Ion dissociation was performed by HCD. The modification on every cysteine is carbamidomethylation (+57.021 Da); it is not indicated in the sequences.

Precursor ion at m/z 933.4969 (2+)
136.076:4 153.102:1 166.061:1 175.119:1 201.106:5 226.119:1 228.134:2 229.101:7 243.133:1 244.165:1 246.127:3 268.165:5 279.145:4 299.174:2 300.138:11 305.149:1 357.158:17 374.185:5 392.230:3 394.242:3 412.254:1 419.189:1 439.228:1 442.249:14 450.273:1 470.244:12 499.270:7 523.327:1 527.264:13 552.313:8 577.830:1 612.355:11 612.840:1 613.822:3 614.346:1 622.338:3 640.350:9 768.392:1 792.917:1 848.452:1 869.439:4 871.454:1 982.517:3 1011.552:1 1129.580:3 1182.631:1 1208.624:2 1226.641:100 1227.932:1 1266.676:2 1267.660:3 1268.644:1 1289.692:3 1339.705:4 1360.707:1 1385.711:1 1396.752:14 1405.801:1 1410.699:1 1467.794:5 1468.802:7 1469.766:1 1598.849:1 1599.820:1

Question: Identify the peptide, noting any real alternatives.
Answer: GLPMAGIPFLTTDLTYR, probability 99%

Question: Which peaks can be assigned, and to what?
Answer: immonium Y at 136.076, b2-H2O at 153.102, y1 at 175.119, internal PM-CO at 201.106, internal PM at 229.101, b3 at 268.165, internal PMA at 300.138, internal PMAG at 357.158, y3 at 439.228, a5 at 442.249, b5 at 470.244, a6 at 499.270, b6 at 527.264, y4 at 552.313, a7 at 612.355, y10++ at 613.822, b7-H2O at 622.338, b7 at 640.350, y6 at 768.392, y15++ at 848.452, y7 at 869.439, y8 at 982.517, y9 at 1129.580, y10-H2O at 1208.624, y10 at 1226.641, y11 at 1339.705, y12 at 1396.752, y13 at 1467.794, y13 isotope at 1468.802, y14 at 1598.849